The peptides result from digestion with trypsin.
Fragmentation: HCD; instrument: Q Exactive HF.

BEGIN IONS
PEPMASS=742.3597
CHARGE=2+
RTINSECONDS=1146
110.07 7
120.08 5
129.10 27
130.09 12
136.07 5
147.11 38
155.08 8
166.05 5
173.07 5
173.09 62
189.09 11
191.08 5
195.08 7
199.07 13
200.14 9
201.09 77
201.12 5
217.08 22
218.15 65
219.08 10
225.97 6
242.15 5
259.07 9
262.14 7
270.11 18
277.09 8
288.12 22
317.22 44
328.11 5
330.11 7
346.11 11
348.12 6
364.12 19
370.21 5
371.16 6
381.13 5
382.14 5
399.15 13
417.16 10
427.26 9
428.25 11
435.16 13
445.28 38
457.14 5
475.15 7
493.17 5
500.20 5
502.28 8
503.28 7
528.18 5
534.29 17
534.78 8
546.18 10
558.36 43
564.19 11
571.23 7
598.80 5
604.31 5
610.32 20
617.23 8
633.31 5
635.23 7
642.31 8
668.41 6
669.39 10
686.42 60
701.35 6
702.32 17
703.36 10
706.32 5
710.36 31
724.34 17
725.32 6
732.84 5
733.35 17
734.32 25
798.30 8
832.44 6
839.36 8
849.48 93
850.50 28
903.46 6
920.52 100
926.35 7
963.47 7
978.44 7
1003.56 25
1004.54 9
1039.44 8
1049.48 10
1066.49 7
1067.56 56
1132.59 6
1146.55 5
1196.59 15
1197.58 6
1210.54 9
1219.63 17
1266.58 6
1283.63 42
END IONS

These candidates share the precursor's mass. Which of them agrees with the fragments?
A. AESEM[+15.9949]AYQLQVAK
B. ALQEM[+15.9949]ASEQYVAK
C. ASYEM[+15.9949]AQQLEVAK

A (AESEM[+15.9949]AYQLQVAK).

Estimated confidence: 99%
Identified fragments: y1-H2O 129.10, y1-NH3 130.09, Imm-Y 136.07, y1 147.11, a2 173.09, int. ES-CO 189.09, int. M[+15.9949]A-CO 191.08, int. ES-H2O 199.07, y2-H2O 200.14, b2 201.09, y2-NH3 201.12, int. ES 217.08, y2 218.15, int. M[+15.9949]A 219.08, int. QL 242.15, int. EM[+15.9949]-H2O 259.07, b3-H2O 270.11, int. EM[+15.9949] 277.09, b3 288.12, y3 317.22, int. EM[+15.9949]A-H2O 330.11, int. SEM[+15.9949]-H2O 346.11, int. EM[+15.9949]A 348.12, int. SEM[+15.9949] 364.12, int. QLQ 370.21, int. M[+15.9949]AY 382.14, b4-H2O 399.15, b4 417.16, y4-H2O 427.26, y4-NH3 428.25, int. SEM[+15.9949]A 435.16, y4 445.28, b5-CH4SO 500.20, y9-CH4SO 2+ 502.28, y9 2+ 534.29, b5-H2O 546.18, y5 558.36, b5 564.19, b6-CH4SO 571.23, y10 2+ 598.80, y11-CH4SO 2+ 610.32, b6-H2O 617.23, y11-H2O 2+ 633.31, b6 635.23, y11 2+ 642.31, y6-NH3 669.39, y6 686.42, precursor-CH4SO 2+ 710.36, precursor-H2O 2+ 733.35, b7 798.30, y7 849.48, y8 920.52, b8 926.35, y9-CH4SO 1003.56, b9 1039.44, y9 1067.56, y10 1196.59, y11-CH4SO 1219.63, b11 1266.58, y11 1283.63